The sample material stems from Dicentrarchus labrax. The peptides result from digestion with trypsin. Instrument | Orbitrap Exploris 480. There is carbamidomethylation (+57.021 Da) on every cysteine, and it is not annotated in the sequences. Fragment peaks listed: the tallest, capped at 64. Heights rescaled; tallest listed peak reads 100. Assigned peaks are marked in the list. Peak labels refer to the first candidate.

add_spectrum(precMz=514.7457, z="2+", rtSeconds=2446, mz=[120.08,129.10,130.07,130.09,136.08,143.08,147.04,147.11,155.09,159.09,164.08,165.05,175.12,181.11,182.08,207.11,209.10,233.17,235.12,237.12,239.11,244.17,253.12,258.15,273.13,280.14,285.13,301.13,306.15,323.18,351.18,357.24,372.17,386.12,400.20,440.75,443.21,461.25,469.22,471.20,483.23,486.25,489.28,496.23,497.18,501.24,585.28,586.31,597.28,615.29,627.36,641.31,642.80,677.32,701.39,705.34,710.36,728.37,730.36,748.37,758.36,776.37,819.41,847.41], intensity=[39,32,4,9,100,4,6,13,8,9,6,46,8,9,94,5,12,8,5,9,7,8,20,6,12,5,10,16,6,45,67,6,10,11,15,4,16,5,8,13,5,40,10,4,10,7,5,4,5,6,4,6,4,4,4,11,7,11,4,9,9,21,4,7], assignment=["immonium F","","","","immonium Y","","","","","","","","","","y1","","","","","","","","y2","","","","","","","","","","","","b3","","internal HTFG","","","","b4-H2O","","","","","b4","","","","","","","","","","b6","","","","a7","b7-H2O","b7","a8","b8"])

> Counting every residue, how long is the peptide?
9 amino acid residues.

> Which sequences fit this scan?
YVHTFGAAY (0.98)

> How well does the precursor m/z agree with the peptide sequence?
Calculated m/z: 514.7454; error: +0.5 ppm.